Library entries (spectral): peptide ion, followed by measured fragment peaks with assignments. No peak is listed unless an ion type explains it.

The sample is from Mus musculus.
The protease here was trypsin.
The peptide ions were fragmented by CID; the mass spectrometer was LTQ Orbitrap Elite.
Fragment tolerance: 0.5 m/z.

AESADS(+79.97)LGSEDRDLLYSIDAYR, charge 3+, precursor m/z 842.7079
(524.19 193) y_4
(637.24 148) y_5
(656.31 69) b_7-H3PO4
(724.31 374) y_6
(725.34 117) y_6 iso1
(763.95 224) b_14²⁺
(771.46 336) b_15-H3PO4²⁺
(809.75 521) parent-H3PO4³⁺
(852.96 115) b_16-H3PO4²⁺
(858.52 81) y_14²⁺
(887.26 999) y_7 or y_15²⁺
(896.71 60) b_17-H3PO4²⁺
(902.00 196) b_16²⁺
(936.50 121) b_17-H2O²⁺
(945.62 90) b_17²⁺
(1000.45 223) y_8
(1001.54 95) y_8 iso1
(1009.34 59) b_10-H2O
(1027.13 84) y_17²⁺
(1035.62 111) y_18-H3PO4²⁺
(1084.62 77) y_18²⁺
(1114.62 103) y_20-H3PO4²⁺
(1120.11 139) y_19²⁺
(1163.62 282) y_20²⁺
(1176.50 59) b_21²⁺
ID confidence: strong, 85%
Other candidates: AESADSLGS(+79.97)EDRDLLYSIDAYR: very weak, 5%